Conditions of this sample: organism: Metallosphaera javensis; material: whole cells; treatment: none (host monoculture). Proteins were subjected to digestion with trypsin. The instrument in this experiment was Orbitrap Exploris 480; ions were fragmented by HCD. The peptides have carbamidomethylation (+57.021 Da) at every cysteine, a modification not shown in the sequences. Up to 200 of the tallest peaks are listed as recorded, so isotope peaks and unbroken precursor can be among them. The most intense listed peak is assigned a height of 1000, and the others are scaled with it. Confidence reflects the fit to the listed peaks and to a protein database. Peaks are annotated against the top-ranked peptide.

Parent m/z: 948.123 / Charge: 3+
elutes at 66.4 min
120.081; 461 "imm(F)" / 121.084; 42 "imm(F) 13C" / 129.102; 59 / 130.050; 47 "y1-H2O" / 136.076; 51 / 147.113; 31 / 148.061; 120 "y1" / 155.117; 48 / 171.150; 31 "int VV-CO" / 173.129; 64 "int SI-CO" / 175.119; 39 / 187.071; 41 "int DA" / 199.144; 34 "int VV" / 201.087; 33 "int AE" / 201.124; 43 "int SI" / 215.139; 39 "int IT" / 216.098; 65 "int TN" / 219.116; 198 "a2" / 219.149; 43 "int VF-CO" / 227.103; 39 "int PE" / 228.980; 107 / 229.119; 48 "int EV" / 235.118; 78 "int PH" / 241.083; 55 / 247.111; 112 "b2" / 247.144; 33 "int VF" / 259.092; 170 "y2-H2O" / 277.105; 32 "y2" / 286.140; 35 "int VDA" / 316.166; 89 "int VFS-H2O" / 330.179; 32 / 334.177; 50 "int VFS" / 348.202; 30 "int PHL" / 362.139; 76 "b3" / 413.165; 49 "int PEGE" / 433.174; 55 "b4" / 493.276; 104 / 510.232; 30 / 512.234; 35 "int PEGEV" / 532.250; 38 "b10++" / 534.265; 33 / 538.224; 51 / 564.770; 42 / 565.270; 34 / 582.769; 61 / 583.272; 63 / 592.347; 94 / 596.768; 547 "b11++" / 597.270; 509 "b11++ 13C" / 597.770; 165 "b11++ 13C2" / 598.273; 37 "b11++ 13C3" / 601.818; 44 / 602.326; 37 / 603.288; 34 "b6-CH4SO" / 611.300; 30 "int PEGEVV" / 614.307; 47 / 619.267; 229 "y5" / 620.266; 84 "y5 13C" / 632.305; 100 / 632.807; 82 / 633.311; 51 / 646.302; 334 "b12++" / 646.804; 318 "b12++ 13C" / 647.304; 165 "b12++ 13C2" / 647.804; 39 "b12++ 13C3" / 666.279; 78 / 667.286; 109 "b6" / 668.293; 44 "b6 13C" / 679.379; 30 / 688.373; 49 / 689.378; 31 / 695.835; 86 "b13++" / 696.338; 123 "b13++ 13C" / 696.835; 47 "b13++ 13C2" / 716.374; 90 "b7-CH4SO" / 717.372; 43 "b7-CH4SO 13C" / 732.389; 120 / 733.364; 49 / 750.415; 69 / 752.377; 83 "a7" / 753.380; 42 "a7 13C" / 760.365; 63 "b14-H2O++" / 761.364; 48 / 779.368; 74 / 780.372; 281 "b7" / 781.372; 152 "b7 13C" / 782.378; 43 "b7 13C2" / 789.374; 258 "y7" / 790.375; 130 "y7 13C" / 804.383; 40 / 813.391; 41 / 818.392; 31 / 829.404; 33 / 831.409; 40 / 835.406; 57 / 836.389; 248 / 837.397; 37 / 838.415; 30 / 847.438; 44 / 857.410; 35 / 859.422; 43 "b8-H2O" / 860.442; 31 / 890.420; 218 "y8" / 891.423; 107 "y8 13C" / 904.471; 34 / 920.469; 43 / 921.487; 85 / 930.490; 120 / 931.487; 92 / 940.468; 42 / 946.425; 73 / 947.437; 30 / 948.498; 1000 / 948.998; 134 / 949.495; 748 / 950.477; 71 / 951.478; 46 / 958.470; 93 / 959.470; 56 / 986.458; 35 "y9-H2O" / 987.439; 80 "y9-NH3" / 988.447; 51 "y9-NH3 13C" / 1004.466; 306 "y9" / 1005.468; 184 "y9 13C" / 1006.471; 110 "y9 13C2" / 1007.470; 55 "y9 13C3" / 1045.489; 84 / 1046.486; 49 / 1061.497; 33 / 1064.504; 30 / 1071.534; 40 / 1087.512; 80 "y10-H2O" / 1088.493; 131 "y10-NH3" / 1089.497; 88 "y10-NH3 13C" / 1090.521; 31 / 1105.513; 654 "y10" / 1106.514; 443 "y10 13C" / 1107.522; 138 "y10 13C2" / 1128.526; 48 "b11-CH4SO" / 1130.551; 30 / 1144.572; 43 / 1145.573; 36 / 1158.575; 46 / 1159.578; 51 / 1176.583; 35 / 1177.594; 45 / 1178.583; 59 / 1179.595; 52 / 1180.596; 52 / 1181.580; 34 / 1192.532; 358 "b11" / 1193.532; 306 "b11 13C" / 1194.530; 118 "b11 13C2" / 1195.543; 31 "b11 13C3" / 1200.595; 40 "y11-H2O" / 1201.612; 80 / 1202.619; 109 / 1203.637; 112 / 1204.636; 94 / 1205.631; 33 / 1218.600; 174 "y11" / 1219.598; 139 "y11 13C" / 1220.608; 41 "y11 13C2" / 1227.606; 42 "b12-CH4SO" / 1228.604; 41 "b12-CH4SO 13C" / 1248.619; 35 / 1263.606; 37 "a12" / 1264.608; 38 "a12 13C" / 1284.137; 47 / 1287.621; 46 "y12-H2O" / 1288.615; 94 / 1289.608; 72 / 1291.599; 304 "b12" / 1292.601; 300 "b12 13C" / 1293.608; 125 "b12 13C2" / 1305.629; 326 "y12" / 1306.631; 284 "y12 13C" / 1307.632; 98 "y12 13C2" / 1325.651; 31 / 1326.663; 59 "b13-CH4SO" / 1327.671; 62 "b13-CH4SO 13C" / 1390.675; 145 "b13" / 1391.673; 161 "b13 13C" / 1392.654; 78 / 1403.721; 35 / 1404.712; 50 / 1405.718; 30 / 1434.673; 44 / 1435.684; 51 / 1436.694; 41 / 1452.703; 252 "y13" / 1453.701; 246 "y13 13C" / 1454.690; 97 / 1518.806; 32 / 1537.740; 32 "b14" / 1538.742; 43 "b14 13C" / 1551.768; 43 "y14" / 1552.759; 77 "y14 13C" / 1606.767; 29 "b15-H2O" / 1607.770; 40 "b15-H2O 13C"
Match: M[Oxidation]VDAPHLPEGEVVFSITNTGIRDAEE (0.99)
PTMs: oxidation on M1; Calculated monoisotopic mass: 2841.3491 Da; Intensity explained: 65%; Measured neutral mass: 2841.347 Da; Residues whose order the peaks leave open: M1-V2, P5-H6, P8-G10, G20-I21, R22-A24